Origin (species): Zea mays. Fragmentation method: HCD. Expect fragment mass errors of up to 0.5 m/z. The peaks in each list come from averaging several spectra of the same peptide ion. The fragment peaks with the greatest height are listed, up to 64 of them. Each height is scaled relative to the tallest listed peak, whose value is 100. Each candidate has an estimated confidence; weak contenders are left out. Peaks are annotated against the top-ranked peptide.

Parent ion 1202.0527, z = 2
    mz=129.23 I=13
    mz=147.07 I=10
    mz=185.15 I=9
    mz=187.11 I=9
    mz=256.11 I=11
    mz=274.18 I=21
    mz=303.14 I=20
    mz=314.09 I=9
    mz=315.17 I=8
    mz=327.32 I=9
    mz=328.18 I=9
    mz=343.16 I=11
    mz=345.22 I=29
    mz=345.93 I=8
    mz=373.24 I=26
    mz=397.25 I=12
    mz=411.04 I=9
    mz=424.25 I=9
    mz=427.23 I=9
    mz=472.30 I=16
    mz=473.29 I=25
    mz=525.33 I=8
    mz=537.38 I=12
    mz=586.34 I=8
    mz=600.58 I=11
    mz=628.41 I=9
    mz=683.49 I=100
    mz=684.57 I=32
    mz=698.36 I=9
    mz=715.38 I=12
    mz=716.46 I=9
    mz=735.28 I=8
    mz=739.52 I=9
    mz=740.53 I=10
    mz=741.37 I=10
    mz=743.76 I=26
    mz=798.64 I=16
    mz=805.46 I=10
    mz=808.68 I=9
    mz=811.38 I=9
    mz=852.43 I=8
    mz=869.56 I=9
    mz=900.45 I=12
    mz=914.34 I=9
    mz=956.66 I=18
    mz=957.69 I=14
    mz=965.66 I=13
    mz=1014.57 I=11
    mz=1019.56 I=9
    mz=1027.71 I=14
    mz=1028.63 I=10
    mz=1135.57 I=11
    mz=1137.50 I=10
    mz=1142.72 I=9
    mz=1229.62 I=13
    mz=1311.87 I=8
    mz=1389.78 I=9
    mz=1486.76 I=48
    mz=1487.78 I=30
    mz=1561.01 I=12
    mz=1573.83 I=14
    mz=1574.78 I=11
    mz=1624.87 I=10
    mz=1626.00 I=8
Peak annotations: y1-H2O+ at 129.23, y1+ at 147.07, b3-H2O+ at 256.11, b3+ at 274.18, y3+ at 303.14, a4+ at 345.22, b4+ at 373.24, b5+ at 472.30, y5+ at 473.29, b6+ at 586.34, y7+ at 683.49, y7+ isotope at 684.57, b7-NH3+ at 698.36, b7+ at 715.38, y8+ at 798.64, y9+ at 869.56, b9-NH3+ at 900.45, y10+ at 956.66, b10+ at 1014.57, y11+ at 1027.71, y11+ isotope at 1028.63, y12+ at 1142.72, y13+ at 1229.62, y14+ at 1389.78, y15+ at 1486.76, y15+ isotope at 1487.78, y16+ at 1573.83, y16+ isotope at 1574.78
Peptide: ASDVVNEDSPC[Carbamidomethyl]SDASADPLGLGVK, confident
Modifications: carbamidomethylation on C11 | Chemical formula: C98H159N27O41S | Theoretical neutral mass: 2402.0907 Da | Intensity explained: 60% | Bond coverage: 18 of 23 | Order not fixed by the main ion series: A1-D3, P18-L19, G20-L21, G22-V23